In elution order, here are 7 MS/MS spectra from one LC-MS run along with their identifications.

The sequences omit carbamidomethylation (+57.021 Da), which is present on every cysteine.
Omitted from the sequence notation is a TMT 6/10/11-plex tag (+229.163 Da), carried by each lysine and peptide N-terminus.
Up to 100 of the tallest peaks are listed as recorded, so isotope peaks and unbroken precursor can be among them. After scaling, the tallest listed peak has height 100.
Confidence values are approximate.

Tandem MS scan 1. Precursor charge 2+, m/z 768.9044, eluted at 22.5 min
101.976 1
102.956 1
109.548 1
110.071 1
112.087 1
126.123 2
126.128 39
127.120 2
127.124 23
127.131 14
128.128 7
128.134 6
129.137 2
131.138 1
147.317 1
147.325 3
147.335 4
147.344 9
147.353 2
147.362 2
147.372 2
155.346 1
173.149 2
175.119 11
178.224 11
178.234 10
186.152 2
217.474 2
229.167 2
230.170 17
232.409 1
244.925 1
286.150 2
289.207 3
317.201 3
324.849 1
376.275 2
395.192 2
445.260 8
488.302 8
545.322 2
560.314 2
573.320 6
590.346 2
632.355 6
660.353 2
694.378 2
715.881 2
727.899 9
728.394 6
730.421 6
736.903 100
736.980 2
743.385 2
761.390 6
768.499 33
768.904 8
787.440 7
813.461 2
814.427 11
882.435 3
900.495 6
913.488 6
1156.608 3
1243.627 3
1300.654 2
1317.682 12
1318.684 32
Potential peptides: {"SQQSM(ox)AVGSLGAR": "90%"}
Molecular formula: C59[13C]4H110N19[15N]O22S
Precursor mass error: +0.9 ppm
Source protein: Tyrosine-protein phosphatase non-receptor type 9 (Ptpn9, Q641Z2)
Location: 489-501
Taxon: Rattus norvegicus
Measured neutral mass: 1535.794 Da
What each peak is: 175.119 y1+, 560.314 y6+, 730.421 y8+, 317.201 b1+, 445.260 b2+, 573.320 b3+, 660.353 b4+, 286.150 y3-NH3+, 813.461 y9-CH4SO+, 1156.608 y12-CH4SO+, 743.385 b5-CH4SO+, 814.427 b6-CH4SO+, 913.488 b7-CH4SO+, 289.207 a1+, 545.322 a3+, 632.355 a4+, 736.903 precursor-CH4SO++, 768.904 precursor++, 112.087 Imm-R-NH3, 230.170 cleaved tag, 126.123 reporter ion, 126.128 reporter ion, 127.120 reporter ion, 127.124 reporter ion, 127.131 reporter ion, 128.128 reporter ion, 128.134 reporter ion, 129.137 reporter ion, 131.138 reporter ion

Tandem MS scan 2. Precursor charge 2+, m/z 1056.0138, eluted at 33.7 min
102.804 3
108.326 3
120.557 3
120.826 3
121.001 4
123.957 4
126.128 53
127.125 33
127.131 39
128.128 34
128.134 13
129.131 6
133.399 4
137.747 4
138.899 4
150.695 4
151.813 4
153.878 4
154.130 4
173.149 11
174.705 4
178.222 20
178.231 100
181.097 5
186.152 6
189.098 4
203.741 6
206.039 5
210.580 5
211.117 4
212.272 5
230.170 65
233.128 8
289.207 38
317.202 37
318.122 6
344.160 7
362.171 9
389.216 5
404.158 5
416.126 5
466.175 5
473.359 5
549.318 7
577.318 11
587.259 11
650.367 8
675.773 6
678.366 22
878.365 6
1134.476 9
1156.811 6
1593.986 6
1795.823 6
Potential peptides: {"SPYTVTVGQACNPTACR": "90%"}
Molecular formula: C85[13C]4H144N25[15N]O29S2
Precursor mass error: -0.4 ppm
Source protein: Filamin A (Flna, A0A8I5ZV49)
Location: 468-484
Taxon: Rattus norvegicus
Measured neutral mass: 2110.013 Da
What each peak is: 878.365 y7+, 1134.476 y10+, 317.202 b1+, 577.318 b3+, 678.366 b4+, 318.122 y2-NH3+, 587.259 y5-NH3+, 289.207 a1+, 549.318 a3+, 650.367 a4+, 344.160 PYT-H2O internal, 362.171 PYT internal, 230.170 cleaved tag, 126.128 reporter ion, 127.125 reporter ion, 127.131 reporter ion, 128.128 reporter ion, 128.134 reporter ion, 129.131 reporter ion

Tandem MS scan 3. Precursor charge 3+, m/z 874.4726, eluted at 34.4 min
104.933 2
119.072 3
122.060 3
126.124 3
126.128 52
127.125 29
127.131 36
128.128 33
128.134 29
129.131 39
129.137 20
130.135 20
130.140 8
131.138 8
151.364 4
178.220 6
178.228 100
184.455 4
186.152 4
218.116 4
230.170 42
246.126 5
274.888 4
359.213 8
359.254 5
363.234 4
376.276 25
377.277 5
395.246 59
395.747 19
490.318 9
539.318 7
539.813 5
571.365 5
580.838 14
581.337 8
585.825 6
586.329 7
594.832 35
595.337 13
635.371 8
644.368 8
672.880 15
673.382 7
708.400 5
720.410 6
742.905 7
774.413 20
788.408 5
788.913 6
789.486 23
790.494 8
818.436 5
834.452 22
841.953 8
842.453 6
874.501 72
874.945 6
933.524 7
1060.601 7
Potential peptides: {"SKDPSSQVGACIVNTENK": "90%"}
Molecular formula: C102[13C]12H192N27[15N]3O37S
Precursor mass error: -5.3 ppm
Measured neutral mass: 2620.396 Da
What each peak is: 376.276 y1+, 490.318 y2+, 720.410 y4+, 834.452 y5+, 933.524 y6+, 789.486 b3+, 395.246 b3++, 1060.601 b6+, 594.832 b7++, 644.368 b8++, 672.880 b9++, 708.400 b10++, 788.408 b11++, 585.825 b7-H2O++, 230.170 cleaved tag, 126.124 reporter ion, 126.128 reporter ion, 127.125 reporter ion, 127.131 reporter ion, 128.128 reporter ion, 128.134 reporter ion, 129.131 reporter ion, 129.137 reporter ion, 130.135 reporter ion, 130.140 reporter ion, 131.138 reporter ion, 377.277 y1+ 13C, 395.747 b3++ 13C, 586.329 b7-H2O++ 13C, 595.337 b7++ 13C, 673.382 b9++ 13C, 788.913 b11++ 13C, 790.494 b3+ 13C

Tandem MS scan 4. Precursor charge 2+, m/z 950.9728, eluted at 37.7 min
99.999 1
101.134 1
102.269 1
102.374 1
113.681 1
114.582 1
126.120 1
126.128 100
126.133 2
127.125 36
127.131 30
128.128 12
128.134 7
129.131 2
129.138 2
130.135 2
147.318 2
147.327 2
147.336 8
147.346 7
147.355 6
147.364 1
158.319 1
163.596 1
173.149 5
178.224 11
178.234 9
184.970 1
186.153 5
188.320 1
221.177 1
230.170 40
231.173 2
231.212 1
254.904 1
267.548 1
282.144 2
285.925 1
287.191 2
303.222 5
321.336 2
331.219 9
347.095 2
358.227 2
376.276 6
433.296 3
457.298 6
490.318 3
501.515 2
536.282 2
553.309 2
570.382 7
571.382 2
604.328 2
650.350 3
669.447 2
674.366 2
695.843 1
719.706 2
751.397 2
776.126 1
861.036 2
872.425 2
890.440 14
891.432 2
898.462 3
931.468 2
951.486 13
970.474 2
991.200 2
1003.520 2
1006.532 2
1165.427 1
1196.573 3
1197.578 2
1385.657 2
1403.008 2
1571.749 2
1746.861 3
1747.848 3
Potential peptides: {"TWSTPEVTGCPPSPR": "90%"}
Molecular formula: C80[13C]4H130N21[15N]O26S
Precursor mass error: -2.2 ppm
Source protein: Rab9 effector protein with kelch motifs (Rabepk, Q4V8F4)
Location: 125-139
Taxon: Rattus norvegicus
Measured neutral mass: 1899.931 Da
What each peak is: 553.309 y5+, 970.474 y9+, 1196.573 y11+, 331.219 b1+, 604.328 b3+, 931.468 b6+, 536.282 y5-NH3+, 303.222 a1+, 230.170 cleaved tag, 126.120 reporter ion, 126.128 reporter ion, 126.133 reporter ion, 127.125 reporter ion, 127.131 reporter ion, 128.128 reporter ion, 128.134 reporter ion, 129.131 reporter ion, 129.138 reporter ion, 130.135 reporter ion, 231.173 cleaved tag 13C, 1197.578 y11+ 13C
Probable second peptide in the scan: TGGTQTDLFTCNK [z=2] - 376.276 y1+, 490.318 y2+, 650.350 y3+, 674.366 b5+, 751.397 y4+, 890.440 b7+, 898.462 y5+, 1003.520 b8+

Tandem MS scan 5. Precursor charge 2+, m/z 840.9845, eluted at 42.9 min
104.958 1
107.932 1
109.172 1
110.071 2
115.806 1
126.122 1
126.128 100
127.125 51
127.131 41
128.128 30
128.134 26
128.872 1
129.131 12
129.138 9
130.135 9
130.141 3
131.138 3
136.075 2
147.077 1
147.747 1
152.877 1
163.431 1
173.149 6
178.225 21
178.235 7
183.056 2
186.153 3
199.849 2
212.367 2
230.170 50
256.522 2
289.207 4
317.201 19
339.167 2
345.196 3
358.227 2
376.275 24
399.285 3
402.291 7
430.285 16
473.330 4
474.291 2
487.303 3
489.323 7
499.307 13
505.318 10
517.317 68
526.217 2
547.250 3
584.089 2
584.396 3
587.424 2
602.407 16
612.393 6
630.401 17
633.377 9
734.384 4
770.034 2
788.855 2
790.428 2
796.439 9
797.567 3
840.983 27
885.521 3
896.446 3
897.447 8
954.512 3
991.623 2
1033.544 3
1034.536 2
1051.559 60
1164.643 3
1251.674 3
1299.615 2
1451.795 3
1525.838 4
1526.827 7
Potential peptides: {"SLSIPGTYQEK": "99%"}
Molecular formula: C70[13C]8H127N15[15N]2O23
Precursor mass error: +2.7 ppm
Source protein: Centrosomal protein of 72 kDa (Cep72, D3ZVQ1)
Location: 31-41
Taxon: Rattus norvegicus
Measured neutral mass: 1679.954 Da
What each peak is: 376.275 y1+, 505.318 y2+, 633.377 y3+, 796.439 y4+, 954.512 y6+, 1051.559 y7+, 1164.643 y8+, 1251.674 y9+, 317.201 b1+, 430.285 b2+, 517.317 b3+, 630.401 b4+, 885.521 b7+, 487.303 y2-H2O+, 1033.544 y7-H2O+, 499.307 b3-H2O+, 612.393 b4-H2O+, 289.207 a1+, 402.291 a2+, 489.323 a3+, 602.407 a4+, 840.983 precursor++, 547.250 PGTYQ internal, 136.075 Imm-Y, 230.170 cleaved tag, 126.122 reporter ion, 126.128 reporter ion, 127.125 reporter ion, 127.131 reporter ion, 128.128 reporter ion, 128.134 reporter ion, 129.131 reporter ion, 129.138 reporter ion, 130.135 reporter ion, 130.141 reporter ion, 131.138 reporter ion

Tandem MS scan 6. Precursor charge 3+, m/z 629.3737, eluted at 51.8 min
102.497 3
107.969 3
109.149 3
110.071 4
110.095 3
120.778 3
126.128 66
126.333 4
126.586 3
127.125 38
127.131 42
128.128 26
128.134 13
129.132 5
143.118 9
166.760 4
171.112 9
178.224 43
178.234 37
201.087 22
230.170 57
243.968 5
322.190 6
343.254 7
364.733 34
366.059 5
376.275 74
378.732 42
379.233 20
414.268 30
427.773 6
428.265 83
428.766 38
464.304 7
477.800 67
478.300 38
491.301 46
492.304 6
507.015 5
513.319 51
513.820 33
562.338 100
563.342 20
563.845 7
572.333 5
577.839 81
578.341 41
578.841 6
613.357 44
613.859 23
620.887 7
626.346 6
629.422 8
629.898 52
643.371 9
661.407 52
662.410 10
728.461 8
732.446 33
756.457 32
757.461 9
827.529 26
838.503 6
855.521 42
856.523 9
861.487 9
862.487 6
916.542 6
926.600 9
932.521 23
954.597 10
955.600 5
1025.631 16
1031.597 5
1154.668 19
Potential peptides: {"RDAALVVAEAVADK": "99%"}
Molecular formula: C77[13C]8H146N20[15N]2O25
Precursor mass error: -2.4 ppm
Source protein: Ran GTPase-activating protein 1 (Rangap1, A0A0G2K5R3)
Location: 355-368
Taxon: Rattus norvegicus
Measured neutral mass: 1885.099 Da
What each peak is: 376.275 y1+, 491.301 y2+, 562.338 y3+, 661.407 y4+, 732.446 y5+, 861.487 y6+, 932.521 y7+, 1031.597 y8+, 572.333 b3+, 643.371 b4+, 322.190 b4++, 756.457 b5+, 378.732 b5++, 855.521 b6+, 428.265 b6++, 954.597 b7+, 477.800 b7++, 1025.631 b8+, 513.319 b8++, 1154.668 b9+, 577.839 b9++, 613.357 b10++, 626.346 b4-NH3+, 838.503 b6-NH3+, 728.461 a5+, 827.529 a6+, 926.600 a7+, 143.118 VA-CO internal, 171.112 VA internal, 201.087 AE internal, 230.170 cleaved tag, 126.128 reporter ion, 127.125 reporter ion, 127.131 reporter ion, 128.128 reporter ion, 128.134 reporter ion, 129.132 reporter ion, 379.233 b5++ 13C, 428.766 b6++ 13C, 478.300 b7++ 13C, 492.304 y2+ 13C, 513.820 b8++ 13C, 563.342 y3+ 13C, 578.341 b9++ 13C, 578.841 b9++ 13C2, 613.859 b10++ 13C, 662.410 y4+ 13C, 757.461 b5+ 13C, 856.523 b6+ 13C, 862.487 y6+ 13C, 955.600 b7+ 13C

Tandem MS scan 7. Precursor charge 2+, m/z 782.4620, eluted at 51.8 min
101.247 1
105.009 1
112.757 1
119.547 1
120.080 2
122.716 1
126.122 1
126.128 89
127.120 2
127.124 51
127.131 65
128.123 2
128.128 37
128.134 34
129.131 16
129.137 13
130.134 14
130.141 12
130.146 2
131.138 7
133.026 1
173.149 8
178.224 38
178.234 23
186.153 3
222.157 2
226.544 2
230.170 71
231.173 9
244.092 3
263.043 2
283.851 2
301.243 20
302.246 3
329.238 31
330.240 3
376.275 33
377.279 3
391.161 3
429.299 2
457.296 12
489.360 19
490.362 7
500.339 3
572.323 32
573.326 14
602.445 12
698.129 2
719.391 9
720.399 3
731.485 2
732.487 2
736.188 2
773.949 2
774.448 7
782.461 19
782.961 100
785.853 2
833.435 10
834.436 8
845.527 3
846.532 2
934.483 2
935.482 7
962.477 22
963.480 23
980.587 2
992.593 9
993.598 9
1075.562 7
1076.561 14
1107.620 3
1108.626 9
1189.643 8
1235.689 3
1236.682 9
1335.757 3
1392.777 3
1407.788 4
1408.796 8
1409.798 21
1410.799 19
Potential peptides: {"VQDFNEILK": "99%"}
Molecular formula: C66[13C]8H120N14[15N]2O20
Precursor mass error: +1.3 ppm
Source protein: Coiled-coil domain containing 30 (Ccdc30, A0A8I6AKX9)
Location: 9-17
Taxon: Rattus norvegicus
Measured neutral mass: 1562.909 Da
What each peak is: 376.275 y1+, 489.360 y2+, 602.445 y3+, 731.485 y4+, 845.527 y5+, 992.593 y6+, 1107.620 y7+, 1235.689 y8+, 329.238 b1+, 457.296 b2+, 572.323 b3+, 719.391 b4+, 833.435 b5+, 962.477 b6+, 1075.562 b7+, 301.243 a1+, 429.299 a2+, 934.483 a6+, 773.949 precursor-NH3++, 782.461 precursor++, 244.092 QD internal, 391.161 QDF internal, 120.080 Imm-F, 230.170 cleaved tag, 126.122 reporter ion, 126.128 reporter ion, 127.120 reporter ion, 127.124 reporter ion, 127.131 reporter ion, 128.123 reporter ion, 128.128 reporter ion, 128.134 reporter ion, 129.131 reporter ion, 129.137 reporter ion, 130.134 reporter ion, 130.141 reporter ion, 130.146 reporter ion, 131.138 reporter ion, 231.173 cleaved tag 13C, 302.246 a1+ 13C, 330.240 b1+ 13C, 377.279 y1+ 13C, 490.362 y2+ 13C, 573.326 b3+ 13C, 720.399 b4+ 13C, 732.487 y4+ 13C, 834.436 b5+ 13C, 846.532 y5+ 13C, 963.480 b6+ 13C, 993.598 y6+ 13C

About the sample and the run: organism=Rattus norvegicus. Heated tissue or blood lysates processed with modified SP3, trypsin digestion, TMT10 labelling; shotgun LC-MS/MS on Q Exactive and Orbitrap Fusion Lumos. The proteins underwent trypsin digestion. The technique used to fragment the peptides was HCD.